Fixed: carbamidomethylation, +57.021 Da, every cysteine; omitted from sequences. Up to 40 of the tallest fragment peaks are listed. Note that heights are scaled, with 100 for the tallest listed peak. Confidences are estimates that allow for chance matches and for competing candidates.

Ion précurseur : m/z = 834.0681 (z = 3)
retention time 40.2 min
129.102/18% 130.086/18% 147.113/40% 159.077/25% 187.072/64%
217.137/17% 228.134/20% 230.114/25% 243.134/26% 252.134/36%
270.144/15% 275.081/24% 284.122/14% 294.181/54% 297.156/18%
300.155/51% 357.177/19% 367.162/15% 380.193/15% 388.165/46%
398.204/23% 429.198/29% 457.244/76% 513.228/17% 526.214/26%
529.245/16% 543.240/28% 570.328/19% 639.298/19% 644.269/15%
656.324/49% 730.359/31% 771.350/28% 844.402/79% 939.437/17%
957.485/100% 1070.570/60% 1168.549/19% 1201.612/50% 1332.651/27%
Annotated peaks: 147.11 [y1 +K]; 294.18 [y2 +F]; 457.24 [y3 +Y]; 570.33 [y4 +I]; 730.36 [y5 +C]; 844.40 [y6 +N]; 957.49 [y7 +L]; 1070.57 [y8 +I]; 1201.61 [y9 +M]; 1332.65 [y10 +M]; 187.07 [b2 +DA]; 300.16 [b3 +L]; 429.20 [b4 +E]; 543.24 [b5 +N]; 656.32 [b6 +I]; 771.35 [b7 +D]; 939.44 [b9 +PA]; 1168.55 [b11 +TQ]; 129.10 [y1-H2O]; 130.09 [y1-NH3]; 526.21 [b5-NH3]; 639.30 [b6-NH3]; 159.08 [a2]; 228.13 [int. NI]; 230.11 [int. TQ]; 243.13 [int. LE]; 252.13 [int. PAT-H2O]; 270.14 [int. PAT]; 275.08 [int. NC]; 284.12 [int. DPA]; 357.18 [int. LEN]; 388.17 [int. LNC]; 398.20 [int. PATQ]; 529.25 [int. PATQM]
Candidates, best first:
1) DALENIDPATQMMILNCIYFK 0.99
PTMs: only the fixed ones
Molecular formula: C110H174N26O34S3
Calculated mass: 2499.1848 Da
Precursor mass error: -0.9 ppm
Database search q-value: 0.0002
Species: Homo sapiens
Residues whose order the peaks leave open: D1-A2, P8-A9, T10-Q11

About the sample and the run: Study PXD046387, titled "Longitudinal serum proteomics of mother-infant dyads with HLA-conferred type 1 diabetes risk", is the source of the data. Origin (species): Homo sapiens. Sample conditions: material: serum; clinical group: HLA-conferred type 1 diabetes risk; time: time of delivery. Cleaved with trypsin. Fragmentation by HCD; spectra measured on Q Exactive HF.